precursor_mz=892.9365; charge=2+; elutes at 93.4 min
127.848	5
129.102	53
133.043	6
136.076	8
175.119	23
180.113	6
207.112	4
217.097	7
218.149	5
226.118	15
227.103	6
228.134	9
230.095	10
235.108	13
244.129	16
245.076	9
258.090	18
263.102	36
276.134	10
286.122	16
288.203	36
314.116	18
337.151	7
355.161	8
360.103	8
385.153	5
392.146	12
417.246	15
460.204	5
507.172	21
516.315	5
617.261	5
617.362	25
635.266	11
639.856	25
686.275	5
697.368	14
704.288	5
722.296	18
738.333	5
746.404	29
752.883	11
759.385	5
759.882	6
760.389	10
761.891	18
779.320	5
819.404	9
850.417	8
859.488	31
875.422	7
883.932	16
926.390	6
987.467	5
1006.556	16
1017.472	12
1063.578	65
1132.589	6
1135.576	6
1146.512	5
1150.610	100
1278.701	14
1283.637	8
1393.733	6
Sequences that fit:
#1 FDEDKSGFLETVELR 0.99
Precursor error: -2.5 ppm
Backbone bonds with an ion: 14 of 14
From protein: EF-hand domain-containing protein (NEMVEDRAFT_v1g240187, A7RRJ7)
Location: 111-125
Explained peaks:
  175.119 y1
  288.203 y2
  417.246 y3
  516.315 y4
  617.362 y5
  746.404 y6
  859.488 y7
  1006.556 y8
  1063.578 y9
  1150.610 y10
  1278.701 y11
  639.856 y11 2+
  1393.733 y12
  697.368 y12 2+
  761.891 y13 2+
  819.404 y14 2+
  263.102 b2
  392.146 b3
  507.172 b4
  635.266 b5
  722.296 b6
  779.320 b7
  926.390 b8
  752.883 y13-H2O 2+
  617.261 b5-H2O
  704.288 b6-H2O
  235.108 a2
  883.932 p-H2O 2+
  244.129 int(DK)
  245.076 int(DE)
  360.103 int(DED)
  460.204 int(EDKS)

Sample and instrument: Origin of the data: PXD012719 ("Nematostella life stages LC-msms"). Organism: Nematostella vectensis. The digestion used trypsin. Acquired on Q Exactive with HCD.